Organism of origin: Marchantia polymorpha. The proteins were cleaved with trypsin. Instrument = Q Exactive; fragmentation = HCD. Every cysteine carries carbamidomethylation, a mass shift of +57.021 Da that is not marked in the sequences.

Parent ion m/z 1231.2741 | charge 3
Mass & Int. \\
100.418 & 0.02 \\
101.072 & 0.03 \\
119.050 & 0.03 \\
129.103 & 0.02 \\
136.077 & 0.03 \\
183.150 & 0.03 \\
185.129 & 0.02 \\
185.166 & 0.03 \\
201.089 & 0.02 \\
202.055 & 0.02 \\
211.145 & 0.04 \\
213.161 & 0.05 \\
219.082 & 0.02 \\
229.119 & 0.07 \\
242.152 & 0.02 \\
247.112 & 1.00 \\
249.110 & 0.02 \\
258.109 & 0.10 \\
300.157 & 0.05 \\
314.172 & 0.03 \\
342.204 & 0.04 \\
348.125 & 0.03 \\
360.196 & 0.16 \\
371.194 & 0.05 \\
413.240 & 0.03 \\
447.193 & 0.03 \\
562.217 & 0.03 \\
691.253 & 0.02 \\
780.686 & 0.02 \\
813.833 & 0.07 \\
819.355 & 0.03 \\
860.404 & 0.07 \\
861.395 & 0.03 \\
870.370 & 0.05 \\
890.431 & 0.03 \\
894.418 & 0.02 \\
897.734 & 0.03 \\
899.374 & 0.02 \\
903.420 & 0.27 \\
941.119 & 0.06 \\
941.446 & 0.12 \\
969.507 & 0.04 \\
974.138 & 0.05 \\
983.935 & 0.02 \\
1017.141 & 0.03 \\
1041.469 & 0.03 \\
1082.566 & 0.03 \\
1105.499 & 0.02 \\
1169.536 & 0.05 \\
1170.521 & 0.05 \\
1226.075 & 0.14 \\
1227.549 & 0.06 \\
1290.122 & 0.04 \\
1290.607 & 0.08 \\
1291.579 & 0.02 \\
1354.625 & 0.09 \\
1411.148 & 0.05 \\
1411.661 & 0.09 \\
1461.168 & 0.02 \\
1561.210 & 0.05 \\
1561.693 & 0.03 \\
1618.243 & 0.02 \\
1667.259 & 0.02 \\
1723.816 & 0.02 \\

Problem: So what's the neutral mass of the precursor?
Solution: The value is 3690.800 Da, the product of (m/z − 1.00728) and 3.

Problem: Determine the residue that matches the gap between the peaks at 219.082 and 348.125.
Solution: Measured gap 129.043 versus residue mass 129.043: a match to glutamate (E).

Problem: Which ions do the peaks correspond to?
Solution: imm Q = 101.07 | imm Y = 136.08 | int LP-CO = 183.15 | int AI = 185.13 | int LV-CO = 185.17 | int EA = 201.09 | int LP = 211.15 | int LV = 213.16 | b2 = 219.08 | int EV = 229.12 | int QI = 242.15 | y2 = 247.11 | int QE = 258.11 | int VEA = 300.16 | int EAI = 314.17 | int ELV = 342.20 | b3 = 348.13 | y3 = 360.20 | int IQE = 371.19 | int LVEA = 413.24 | b4 = 447.19 | b5 = 562.22 | b6 = 691.25 | b14++ = 813.83 | b7 = 819.36 | b15++ = 870.37 | b8-NH3 = 899.37 | b18++ = 983.94 | y20-NH3++ = 1082.57 | b20++ = 1105.50 | b21++ = 1169.54 | b22++ = 1226.08 | b24++ = 1354.63 | b25++ = 1411.15 | b25++ M+1 = 1411.66

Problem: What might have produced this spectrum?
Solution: AM[+15.9949]EVDEKPTEDYSDIGGLDKQIQELVEAIVLPM
Certainty: confident
Could also be: n/a

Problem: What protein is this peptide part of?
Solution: AAA+ ATPase domain-containing protein (AXG93_862s1010, A0A176WJA4), residues 159 to 191.

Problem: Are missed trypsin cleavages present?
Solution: Cleavage was missed after K20, for a total of 1.

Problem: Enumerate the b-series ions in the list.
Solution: b2, b3, b4, b5, b6, b7, b14, b15, b18, b20, b21, b22, b24 and b25.